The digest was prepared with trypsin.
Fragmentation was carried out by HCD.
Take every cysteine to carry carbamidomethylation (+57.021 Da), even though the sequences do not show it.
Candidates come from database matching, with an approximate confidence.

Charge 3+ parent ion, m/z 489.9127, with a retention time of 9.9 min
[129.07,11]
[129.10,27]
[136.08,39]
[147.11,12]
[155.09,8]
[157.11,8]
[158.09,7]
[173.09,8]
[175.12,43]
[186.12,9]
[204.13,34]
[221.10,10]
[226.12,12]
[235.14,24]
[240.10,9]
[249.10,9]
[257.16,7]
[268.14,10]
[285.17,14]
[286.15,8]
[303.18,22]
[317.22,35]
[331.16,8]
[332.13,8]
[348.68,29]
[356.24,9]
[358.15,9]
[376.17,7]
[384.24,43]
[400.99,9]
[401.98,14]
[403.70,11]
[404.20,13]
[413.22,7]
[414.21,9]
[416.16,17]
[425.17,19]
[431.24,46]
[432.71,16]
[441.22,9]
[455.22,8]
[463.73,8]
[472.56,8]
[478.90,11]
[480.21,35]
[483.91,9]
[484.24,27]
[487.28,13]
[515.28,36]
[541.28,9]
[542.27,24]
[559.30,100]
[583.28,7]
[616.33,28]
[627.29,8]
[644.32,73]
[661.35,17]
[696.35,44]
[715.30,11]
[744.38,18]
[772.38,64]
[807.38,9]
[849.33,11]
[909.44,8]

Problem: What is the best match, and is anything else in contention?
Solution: RQVMEQHQQQR
Confidence in the match: near certain, 99%

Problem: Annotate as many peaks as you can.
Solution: y_4 = 559.30; b_5 = 644.32; b_6 = 772.38; y_3 = 431.24; y_5 = 696.35; y_1 = 175.12; b_3 = 384.24; b_4 = 515.28; y_5++ = 348.68; a_5 = 616.33; parent-NH3+++ = 484.24; y_4-NH3 = 542.27; y_2 = 303.18; a_6 = 744.38; b_2 = 285.17; a_4 = 487.28; y_6-NH3++ = 404.20; b_2-NH3 = 268.14; y_3-NH3 = 414.21; parent-H2O+++ = 483.91; y_4-H2O = 541.28; a_3 = 356.24; y_6-NH3 = 807.38; b_7++ = 455.22; y_2-NH3 = 286.15; b_7 = 909.44; y_1-H2O = 157.11; b_5-NH3 = 627.29; y_1-NH3 = 158.09; b_9++ = 583.28; y_3-H2O = 413.22